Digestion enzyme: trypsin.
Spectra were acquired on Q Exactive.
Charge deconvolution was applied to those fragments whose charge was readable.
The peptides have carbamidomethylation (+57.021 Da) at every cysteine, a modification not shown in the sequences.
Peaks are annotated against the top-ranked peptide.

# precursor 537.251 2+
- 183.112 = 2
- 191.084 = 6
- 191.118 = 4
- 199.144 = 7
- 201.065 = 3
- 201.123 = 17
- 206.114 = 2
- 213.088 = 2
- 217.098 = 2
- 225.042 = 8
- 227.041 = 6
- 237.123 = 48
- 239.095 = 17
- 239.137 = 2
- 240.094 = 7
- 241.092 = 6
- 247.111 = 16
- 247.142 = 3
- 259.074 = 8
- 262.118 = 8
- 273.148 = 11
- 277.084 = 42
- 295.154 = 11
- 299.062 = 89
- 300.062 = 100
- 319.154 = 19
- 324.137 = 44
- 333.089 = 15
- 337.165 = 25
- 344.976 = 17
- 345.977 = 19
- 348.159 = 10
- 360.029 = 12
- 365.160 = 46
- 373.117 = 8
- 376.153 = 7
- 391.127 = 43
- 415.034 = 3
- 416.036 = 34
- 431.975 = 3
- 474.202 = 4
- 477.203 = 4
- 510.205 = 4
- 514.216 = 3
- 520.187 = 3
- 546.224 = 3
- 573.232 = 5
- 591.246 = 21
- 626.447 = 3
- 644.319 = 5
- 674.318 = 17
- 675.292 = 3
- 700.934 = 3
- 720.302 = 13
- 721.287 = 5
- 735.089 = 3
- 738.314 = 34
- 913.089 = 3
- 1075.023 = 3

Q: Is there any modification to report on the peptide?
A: Yes, report oxidation on M3.

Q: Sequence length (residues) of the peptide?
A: 9 residues.

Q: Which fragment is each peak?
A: {"237.123": "y2 +AF", "201.123": "b2 +TV", "348.159": "b3 +M(ox)", "477.203": "b4 +E", "591.246": "b5 +N", "738.314": "b6 +F", "183.112": "b2-18", "573.232": "b5-18", "674.318": "b6-64", "720.302": "b6-18", "721.287": "b6-17"}

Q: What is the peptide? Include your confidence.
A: TVM(ox)ENFVAF
Confidence: very strong

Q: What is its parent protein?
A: Albumin (ALB, P02769, Bos taurus), residues 569 to 577.